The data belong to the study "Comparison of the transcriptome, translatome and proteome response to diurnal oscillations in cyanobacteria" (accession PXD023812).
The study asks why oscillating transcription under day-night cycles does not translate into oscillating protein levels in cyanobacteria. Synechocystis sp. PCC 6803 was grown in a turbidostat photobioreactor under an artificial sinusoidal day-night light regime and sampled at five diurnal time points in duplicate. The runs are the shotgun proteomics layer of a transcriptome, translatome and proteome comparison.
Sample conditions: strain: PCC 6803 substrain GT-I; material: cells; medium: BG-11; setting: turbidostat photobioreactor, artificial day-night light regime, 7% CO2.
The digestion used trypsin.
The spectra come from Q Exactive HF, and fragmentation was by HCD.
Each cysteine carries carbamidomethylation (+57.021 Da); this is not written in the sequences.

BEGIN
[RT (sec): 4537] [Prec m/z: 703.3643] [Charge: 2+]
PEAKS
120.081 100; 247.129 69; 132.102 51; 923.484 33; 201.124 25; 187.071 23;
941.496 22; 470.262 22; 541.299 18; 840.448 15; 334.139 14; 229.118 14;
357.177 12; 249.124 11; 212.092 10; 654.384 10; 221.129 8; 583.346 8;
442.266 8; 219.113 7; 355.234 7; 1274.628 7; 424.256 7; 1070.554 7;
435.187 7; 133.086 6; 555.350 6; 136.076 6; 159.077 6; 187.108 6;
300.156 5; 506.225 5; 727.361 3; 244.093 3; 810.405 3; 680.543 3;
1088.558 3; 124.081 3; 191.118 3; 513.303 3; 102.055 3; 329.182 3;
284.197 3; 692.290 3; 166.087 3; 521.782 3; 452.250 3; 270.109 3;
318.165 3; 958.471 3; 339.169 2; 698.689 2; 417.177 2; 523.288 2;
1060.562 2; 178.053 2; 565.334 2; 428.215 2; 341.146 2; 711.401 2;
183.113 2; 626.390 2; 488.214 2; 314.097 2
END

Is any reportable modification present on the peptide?
Yes, the peptide has deamidation on N2.

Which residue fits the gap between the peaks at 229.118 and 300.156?
The gap comes to 71.038. The residue that fits is alanine (A), residue mass 71.037.

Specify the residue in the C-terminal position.
Leucine or isoleucine, i.e. L/I.

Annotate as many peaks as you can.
{"imm(E)": 102.055, "imm(F)": 120.081, "y(1)": 132.102, "internal-N(+0.98)A-CO": 159.077, "internal-N(+0.98)A": 187.071, "internal-FA-CO": 191.118, "a(2)": 201.124, "b(2)-NH3": 212.092, "internal-FA": 219.113, "internal-TF-CO": 221.129, "b(2)": 229.118, "internal-N(+0.98)AG": 244.093, "y(2)": 247.129, "internal-TF": 249.124, "internal-GLL": 284.197, "b(3)": 300.156, "y(3)": 318.165, "a(4)": 329.182, "internal-FAD": 334.139, "b(4)-H2O": 339.169, "internal-AGLL": 355.234, "b(4)": 357.177, "internal-GETF": 435.187, "a(5)": 442.266, "b(5)-H2O": 452.250, "b(5)": 470.262, "a(6)": 555.350, "b(6)-H2O": 565.334, "b(6)": 583.346, "a(7)": 626.390, "b(7)": 654.384, "b(8)": 711.401, "b(9)": 840.448, "b(10)-H2O": 923.484, "b(10)": 941.496, "a(11)": 1060.562, "b(11)-H2O": 1070.554, "b(11)": 1088.558, "b(13)": 1274.628}

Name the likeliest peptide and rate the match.
IN(+0.98)AGLLAGETFADL - good, 90%